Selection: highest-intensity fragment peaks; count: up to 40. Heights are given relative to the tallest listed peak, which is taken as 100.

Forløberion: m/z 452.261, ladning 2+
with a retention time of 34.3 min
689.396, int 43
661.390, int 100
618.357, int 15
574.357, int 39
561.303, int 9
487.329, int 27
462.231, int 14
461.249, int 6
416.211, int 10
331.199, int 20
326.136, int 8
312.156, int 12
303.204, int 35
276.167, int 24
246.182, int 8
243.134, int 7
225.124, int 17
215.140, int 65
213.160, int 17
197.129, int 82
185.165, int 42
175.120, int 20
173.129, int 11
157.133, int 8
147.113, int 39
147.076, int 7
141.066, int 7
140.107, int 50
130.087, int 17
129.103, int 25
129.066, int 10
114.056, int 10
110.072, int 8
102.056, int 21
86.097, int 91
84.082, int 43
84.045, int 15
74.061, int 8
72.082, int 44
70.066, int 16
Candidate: ELSSK[Propionyl]GVK
Confidence: high, 90%
Theoretical neutral mass: 902.5073 Da; Cleavages seen: 6 of 7; Protein's organism: Homo sapiens; Precursor neutral mass: 902.507 Da
Assigned peaks: immonium V 72.08, immonium E-H2O 84.05, immonium K-NH3 84.08, immonium L/I 86.10, a1 102.06, y1-H2O 129.10, y1-NH3 130.09, y1 147.11, a2 215.14, b2-H2O 225.12, b2 243.13, y2 246.18, y3 303.20, b3-H2O 312.16, y6++ 331.20, y4 487.33, y5 574.36, y6 661.39

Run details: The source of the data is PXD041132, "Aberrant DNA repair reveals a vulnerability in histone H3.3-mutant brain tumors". Origin (species): Homo sapiens. The study asks how pediatric glioma histone H3.3 mutations (K27M, G34R, G34V) affect histone modifications alongside aberrant DNA repair. U2OS cells expressing SNAP-tagged wild-type or mutant H3.3 were extracted, and histone bands were profiled for post-translational modifications by label-free LC-MS/MS, with solvent blanks included. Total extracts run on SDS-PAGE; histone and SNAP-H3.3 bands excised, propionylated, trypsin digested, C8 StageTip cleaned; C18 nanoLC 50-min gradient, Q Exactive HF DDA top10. Proteolysis was carried out with trypsin. The mass spectrometer used was Q Exactive HF, with HCD as the fragmentation method.